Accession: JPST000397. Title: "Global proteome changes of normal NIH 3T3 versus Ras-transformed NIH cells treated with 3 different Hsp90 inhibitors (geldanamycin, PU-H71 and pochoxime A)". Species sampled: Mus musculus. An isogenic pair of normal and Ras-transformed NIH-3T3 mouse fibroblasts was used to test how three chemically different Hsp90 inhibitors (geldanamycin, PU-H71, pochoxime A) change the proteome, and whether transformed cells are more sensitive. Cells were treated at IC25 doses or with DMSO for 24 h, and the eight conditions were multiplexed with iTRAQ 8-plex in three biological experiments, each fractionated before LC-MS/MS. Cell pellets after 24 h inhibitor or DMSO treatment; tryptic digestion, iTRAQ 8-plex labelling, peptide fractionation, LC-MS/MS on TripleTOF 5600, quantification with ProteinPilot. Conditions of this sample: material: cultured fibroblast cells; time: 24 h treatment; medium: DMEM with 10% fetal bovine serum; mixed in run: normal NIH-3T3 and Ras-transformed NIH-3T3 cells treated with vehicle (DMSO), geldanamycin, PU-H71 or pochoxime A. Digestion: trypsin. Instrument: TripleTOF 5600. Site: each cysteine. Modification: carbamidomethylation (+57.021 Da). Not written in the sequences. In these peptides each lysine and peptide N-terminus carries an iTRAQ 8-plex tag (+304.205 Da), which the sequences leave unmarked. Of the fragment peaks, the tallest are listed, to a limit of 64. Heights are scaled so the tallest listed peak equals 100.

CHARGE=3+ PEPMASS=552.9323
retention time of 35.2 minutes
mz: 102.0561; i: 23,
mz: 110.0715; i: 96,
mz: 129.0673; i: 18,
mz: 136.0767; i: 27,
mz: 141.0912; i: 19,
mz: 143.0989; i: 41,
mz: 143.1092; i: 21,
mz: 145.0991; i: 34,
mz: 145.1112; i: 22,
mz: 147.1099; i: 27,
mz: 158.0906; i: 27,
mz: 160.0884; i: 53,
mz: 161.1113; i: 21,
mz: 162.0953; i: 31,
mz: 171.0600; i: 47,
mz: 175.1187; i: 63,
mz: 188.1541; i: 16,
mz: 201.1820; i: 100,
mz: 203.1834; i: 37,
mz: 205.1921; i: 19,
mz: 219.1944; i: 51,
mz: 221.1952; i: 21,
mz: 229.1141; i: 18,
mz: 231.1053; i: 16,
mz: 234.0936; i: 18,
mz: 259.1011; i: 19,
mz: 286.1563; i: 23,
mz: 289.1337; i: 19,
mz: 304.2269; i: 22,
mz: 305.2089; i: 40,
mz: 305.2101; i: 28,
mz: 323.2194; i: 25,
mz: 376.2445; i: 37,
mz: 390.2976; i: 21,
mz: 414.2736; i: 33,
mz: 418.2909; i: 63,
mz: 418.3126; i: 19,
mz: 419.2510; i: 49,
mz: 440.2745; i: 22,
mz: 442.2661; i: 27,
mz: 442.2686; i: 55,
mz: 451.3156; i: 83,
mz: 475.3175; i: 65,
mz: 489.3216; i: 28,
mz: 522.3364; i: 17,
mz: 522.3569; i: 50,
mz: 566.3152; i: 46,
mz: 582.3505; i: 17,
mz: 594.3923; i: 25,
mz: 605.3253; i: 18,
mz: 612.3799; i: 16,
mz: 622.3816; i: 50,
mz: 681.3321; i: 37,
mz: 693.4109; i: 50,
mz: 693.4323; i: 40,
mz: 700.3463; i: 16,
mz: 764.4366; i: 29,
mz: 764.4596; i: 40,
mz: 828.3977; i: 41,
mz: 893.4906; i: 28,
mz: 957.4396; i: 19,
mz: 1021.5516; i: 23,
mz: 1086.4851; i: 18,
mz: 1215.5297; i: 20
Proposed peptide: HEEEFDLFMR
Confidence in the match: 99%
Mods: only the fixed ones; Mass error: -10.2 ppm; Share of listed intensity explained: 25%; Bonds covered: 7 of 9; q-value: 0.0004; Protein: SWI/SNF-related matrix-associated actin-dependent regulator of chromatin subfamily A member 4 (Smarca4, Q3TKT4); Taxon: Mus musculus; Order taken from the database: L7-M9
Peak identities:
y1+: 175.1187
y4+: 566.3152
y5+: 681.3321
y6+: 828.3977
y7+: 957.4396
y8+: 1086.4851
y9+: 1215.5297
b1+: 442.2686
b2++: 286.1563
b3+: 700.3463
y1-NH3+: 158.0906
y2-NH3+: 289.1337
a1+: 414.2736
H immonium: 110.0715
whole tag: 305.2101